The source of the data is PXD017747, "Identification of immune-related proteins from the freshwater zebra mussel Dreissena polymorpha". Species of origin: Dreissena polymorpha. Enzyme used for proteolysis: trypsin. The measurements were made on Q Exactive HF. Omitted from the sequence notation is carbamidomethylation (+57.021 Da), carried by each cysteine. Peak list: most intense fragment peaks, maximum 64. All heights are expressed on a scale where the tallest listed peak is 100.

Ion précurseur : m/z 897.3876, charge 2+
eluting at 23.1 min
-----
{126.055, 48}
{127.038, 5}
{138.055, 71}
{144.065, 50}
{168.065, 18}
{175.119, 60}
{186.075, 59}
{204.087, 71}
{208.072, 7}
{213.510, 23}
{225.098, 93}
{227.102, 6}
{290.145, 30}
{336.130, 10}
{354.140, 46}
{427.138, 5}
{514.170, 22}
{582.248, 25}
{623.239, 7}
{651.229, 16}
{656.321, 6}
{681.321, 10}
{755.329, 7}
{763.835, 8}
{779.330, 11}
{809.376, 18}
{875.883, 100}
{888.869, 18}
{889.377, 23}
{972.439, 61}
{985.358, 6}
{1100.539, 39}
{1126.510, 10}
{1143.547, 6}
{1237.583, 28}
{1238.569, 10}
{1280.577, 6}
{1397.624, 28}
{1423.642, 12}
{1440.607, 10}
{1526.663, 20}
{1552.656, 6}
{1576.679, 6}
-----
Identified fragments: {"175.119": "y1", "225.098": "b2", "290.145": "y2", "336.130": "b3-H2O", "354.140": "b3", "427.138": "int HEC", "514.170": "b4", "582.248": "y4", "651.229": "b5", "681.321": "y5", "809.376": "y6", "888.869": "precursor-NH3^2", "889.377": "precursor-NH3^2 iso1", "972.439": "y7", "1126.510": "y8-NH3", "1143.547": "y8", "1552.656": "y11-NH3"}
Hits:
- SHECHK(carb)YQVYEDR (prob. 90%)
Modifications: carbamylation on K6 | Elemental formula: C75H108N24O26S | Error: +1.1 ppm | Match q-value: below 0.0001 | Protein match: Platelet-derived growth factor (PDGF) family profile domain-containing protein (DPMN_116218, A0A9D4QTC7) | Observed mass: 1792.761 Da